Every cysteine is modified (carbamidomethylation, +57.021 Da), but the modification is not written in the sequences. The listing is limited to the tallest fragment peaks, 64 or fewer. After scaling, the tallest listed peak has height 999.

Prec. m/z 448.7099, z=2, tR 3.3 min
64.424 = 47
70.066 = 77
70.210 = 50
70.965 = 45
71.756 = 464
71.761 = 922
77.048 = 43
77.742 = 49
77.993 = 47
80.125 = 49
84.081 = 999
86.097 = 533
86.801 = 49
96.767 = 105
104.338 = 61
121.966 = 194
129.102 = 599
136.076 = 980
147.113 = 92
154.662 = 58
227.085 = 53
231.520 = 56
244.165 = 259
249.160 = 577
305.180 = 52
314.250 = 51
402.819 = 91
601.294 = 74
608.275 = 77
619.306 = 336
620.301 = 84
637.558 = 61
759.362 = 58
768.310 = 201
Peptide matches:
- KCFGCPK: 90%
Molecular formula: C38H61N11O10S2 | Calculated mass: 895.4044 Da | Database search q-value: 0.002 | Precursor neutral mass: 895.405 Da
Assigned peaks: 70.066 (immonium P); 84.081 (immonium K-NH3); 129.102 (y1-H2O+); 147.113 (y1+); 244.165 (y2+); 608.275 (y5+); 768.310 (y6+)

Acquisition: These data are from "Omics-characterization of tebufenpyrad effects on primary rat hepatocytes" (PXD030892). The sample under study is from Rattus norvegicus. Sample details: treatment: vehicle (DMSO); dose: 0 µM (1% DMSO); time: 24 h. The sample was digested using trypsin. Instrument: Q Exactive.